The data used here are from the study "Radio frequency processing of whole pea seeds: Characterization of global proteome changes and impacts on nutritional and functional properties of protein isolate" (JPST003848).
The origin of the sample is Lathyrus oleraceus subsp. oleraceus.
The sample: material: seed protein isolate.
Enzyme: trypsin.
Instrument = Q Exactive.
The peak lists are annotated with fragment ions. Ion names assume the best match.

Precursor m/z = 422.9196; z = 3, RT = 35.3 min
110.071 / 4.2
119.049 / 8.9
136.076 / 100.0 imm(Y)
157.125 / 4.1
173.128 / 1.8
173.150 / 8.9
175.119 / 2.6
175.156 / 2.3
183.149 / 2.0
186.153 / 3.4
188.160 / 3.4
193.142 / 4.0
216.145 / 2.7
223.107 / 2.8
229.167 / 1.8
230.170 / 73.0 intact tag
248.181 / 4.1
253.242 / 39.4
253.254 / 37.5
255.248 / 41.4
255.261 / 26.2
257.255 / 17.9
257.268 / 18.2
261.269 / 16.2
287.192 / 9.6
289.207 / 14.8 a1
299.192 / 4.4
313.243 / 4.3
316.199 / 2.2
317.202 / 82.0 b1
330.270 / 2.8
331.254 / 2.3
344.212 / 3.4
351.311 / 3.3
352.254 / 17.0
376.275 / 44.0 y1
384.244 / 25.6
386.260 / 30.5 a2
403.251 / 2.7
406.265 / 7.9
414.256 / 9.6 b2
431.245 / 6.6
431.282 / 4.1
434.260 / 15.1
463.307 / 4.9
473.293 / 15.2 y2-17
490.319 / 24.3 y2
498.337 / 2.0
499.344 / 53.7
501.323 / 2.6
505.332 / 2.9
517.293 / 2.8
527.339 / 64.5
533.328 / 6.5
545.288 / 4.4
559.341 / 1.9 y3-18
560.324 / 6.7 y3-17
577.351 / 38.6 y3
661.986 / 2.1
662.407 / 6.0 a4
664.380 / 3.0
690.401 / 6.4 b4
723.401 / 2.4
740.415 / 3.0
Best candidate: [TMT6plex]-SPYLSNK[TMT6plex] (0.70); alternatively [TMT6plex]-SPLYSNK[TMT6plex] (0.25)